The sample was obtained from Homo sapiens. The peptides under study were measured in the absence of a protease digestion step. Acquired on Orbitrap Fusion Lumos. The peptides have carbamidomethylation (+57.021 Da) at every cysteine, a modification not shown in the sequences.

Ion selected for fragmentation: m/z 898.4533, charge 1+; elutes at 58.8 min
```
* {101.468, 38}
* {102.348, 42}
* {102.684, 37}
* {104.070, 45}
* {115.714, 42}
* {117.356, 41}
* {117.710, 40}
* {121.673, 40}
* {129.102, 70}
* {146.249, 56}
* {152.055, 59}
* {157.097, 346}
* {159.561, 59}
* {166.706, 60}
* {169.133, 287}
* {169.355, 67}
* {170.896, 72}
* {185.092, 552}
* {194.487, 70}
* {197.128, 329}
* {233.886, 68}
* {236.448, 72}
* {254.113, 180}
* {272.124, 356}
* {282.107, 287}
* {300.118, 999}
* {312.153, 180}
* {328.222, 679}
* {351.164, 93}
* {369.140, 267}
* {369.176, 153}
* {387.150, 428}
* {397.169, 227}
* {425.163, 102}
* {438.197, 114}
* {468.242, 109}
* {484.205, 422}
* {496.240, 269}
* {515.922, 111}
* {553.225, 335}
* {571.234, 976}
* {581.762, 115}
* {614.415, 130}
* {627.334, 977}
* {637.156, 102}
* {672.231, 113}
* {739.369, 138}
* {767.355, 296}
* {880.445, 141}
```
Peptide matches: {"SPSPSDPVL": "secure, 99%"}
Modifications: none; Molecular formula: C39H63N9O15; Calculated monoisotopic mass: 897.4444 Da; Mass error: +1.8 ppm; Matched intensity: 78%; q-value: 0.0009; Source protein: Sp110 nuclear body protein (SP110, Q9HB58); Protein positions: 173-181; Residues the ladder does not order: S1-P2, S5-D6, P7-V8
Interpreted peaks: 157.097 [a2] | 169.133 [int(PV-28)] | 185.092 [b2] | 197.128 [int(PV)] | 272.124 [b3] | 282.107 [int(PSD-18)] | 300.118 [int(PSD)] | 312.153 [int(DPV)] | 328.222 [y3] | 351.164 [b4-18] | 369.176 [b4] | 387.150 [int(SPSD)] | 397.169 [int(PSDP)] | 438.197 [b5-18] | 484.205 [int(PSPSD)] | 496.240 [int(PSDPV)] | 553.225 [b6-18] | 571.234 [b6] | 627.334 [y6] | 767.355 [b8] | 880.445 [precursor-18]